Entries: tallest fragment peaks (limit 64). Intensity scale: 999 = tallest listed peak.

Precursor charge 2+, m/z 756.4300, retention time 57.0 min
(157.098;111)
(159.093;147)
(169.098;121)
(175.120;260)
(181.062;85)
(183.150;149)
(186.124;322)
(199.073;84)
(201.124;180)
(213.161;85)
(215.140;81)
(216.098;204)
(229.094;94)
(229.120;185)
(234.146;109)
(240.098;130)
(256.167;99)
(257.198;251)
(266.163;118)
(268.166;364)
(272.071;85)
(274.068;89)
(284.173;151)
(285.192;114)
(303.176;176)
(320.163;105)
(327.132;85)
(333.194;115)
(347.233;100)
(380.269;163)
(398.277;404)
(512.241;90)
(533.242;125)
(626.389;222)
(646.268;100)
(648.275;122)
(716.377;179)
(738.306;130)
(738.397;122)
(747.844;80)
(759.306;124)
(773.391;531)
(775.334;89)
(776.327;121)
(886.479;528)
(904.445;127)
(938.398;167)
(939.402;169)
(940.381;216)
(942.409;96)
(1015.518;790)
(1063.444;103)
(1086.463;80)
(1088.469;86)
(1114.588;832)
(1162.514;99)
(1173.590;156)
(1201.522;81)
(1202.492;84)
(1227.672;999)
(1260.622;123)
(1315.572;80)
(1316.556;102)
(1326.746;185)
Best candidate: K(+57.02)VIVEIGGQVEQR (70%) / (+57.02)-KVIVEIGGQVEQR (20%)
These differ only in where the modification sits.
Observed mass: 1510.845 Da
Fragment matches (best match): y1 175.12, int. VE-CO 201.12, int. VI 213.16, int. VE 229.12, a2 257.20, b2-NH3 268.17, b2 285.19, y2 303.18, b3-H2O 380.27, b3 398.28, b5 626.39, y6 716.38, y7 773.39, y8 886.48, y9 1015.52, y10 1114.59, y11 1227.67, y12 1326.75

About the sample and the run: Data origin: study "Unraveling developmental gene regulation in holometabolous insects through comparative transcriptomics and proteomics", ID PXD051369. The analysed material came from Bombyx mori. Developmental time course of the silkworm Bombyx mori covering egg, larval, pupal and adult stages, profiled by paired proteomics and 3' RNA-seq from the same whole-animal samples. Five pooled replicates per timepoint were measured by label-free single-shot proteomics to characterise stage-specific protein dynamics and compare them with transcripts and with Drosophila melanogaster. Experimental condition: material: whole animal; time: egg, freshly laid (white); stage: egg. For digestion, trypsin was used. Setup: Orbitrap Exploris 480, HCD.